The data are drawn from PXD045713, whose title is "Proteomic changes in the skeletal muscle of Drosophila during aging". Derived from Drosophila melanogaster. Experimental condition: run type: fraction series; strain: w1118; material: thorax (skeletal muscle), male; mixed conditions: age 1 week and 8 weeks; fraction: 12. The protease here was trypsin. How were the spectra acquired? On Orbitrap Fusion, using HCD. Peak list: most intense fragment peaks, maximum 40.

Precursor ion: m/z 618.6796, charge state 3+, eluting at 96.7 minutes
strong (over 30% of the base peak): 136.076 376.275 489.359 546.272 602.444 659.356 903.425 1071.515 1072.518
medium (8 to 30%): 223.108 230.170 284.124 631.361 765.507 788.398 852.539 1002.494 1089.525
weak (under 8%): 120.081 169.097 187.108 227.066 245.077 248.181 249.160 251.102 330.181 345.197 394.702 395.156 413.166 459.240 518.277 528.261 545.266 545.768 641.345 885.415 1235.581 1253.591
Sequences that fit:
1. [TMT6plex]-DNSIEDVSYILK[TMT6plex] | 99%
Modified residues: a TMT 6/10/11-plex tag on the N-terminus and a TMT 6/10/11-plex tag on K12
Calculated mass: 1853.0188 Da
Mass error: -1.0 ppm
Intensity explained: 93%
Backbone bonds with an ion: 11 of 11
Protein match: CHK domain ov2 (CHKov2, Q9VBS0)
Ions assigned:
imm Y	136.076
VS-H2O internal	169.097
VS internal	187.108
SY-CO internal	223.108
ED-H2O internal	227.066
intact tag	230.170
ED internal	245.077
SY internal	251.102
b1	345.197
y1	376.275
b2	459.240
y2	489.359
a3	518.277
b3-H2O	528.261
b3	546.272
y3	602.444
a4	631.361
b4-H2O	641.345
b4	659.356
y4	765.507
b5	788.398
y5	852.539
b6-H2O	885.415
b6	903.425
b7	1002.494
b8-H2O	1071.515
b8-H2O isotope	1072.518
b8	1089.525